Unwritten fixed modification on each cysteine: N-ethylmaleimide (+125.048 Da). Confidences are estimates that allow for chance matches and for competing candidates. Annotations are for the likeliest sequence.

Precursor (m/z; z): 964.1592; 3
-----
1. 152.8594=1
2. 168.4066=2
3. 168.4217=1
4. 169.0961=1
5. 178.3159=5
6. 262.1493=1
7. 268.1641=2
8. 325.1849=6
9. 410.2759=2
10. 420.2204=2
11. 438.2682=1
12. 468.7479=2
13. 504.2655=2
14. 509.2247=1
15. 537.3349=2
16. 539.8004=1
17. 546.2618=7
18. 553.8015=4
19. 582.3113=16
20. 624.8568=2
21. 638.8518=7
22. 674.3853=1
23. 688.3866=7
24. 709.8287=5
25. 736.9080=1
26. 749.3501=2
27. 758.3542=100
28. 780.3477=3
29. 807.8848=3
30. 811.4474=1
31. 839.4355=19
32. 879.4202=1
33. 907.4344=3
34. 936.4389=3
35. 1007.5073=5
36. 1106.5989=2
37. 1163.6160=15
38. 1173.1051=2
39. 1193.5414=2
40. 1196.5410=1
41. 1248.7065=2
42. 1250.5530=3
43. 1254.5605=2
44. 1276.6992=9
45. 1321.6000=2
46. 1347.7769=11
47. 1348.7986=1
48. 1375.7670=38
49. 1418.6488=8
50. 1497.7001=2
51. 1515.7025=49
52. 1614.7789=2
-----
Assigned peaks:
758.3542,y17 2+
1515.7025,y17
1375.7670,b14
839.4355,b8
582.3113,b12 2+
1163.6160,b12
1347.7769,a14
1276.6992,b13
1418.6488,y16
638.8518,b13 2+
688.3866,b14 2+
546.2618,b5
325.1849,internal PAVG
709.8287,y16 2+
553.8015,b11 2+
807.8848,y18 2+
780.3477,y8
936.4389,y10
1250.5530,y14
504.2655,b10 2+
468.7479,b9 2+
1106.5989,b11
1248.7065,a13
749.3501,y17-H2O 2+
1614.7789,y18
1173.1051,y26 2+
1497.7001,y17-H2O
420.2204,b8 2+
1193.5414,y13
537.3349,internal PAVGIV
268.1641,internal VPA
1321.6000,y15
438.2682,internal PAVGI
262.1493,y2
736.9080,b15 2+
169.0961,internal PA
879.4202,y9
Possible sequences:
- RSSSQPPVPAVGIVPPAGGEAGVGTSSGESR	0.99
Modifications: none | Molecular formula: C121H200N38O44 | Theoretical neutral mass: 2889.4581 Da | Cleavages seen: 16 of 30 | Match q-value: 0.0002 | Residues whose order the peaks leave open: R1-Q5, P6-V8, G19-A21, G24-E29, S30-R31

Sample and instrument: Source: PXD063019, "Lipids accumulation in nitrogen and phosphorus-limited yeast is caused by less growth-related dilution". Species listed for the study: Yarrowia lipolytica and Rhodotorula toruloides. Conditions of this sample: strain: IFO0880; material: cells; method: label-free data-dependent acquisition, Orbitrap Fusion Lumos. Digest: trypsin. For these spectra the fragmentation method was HCD.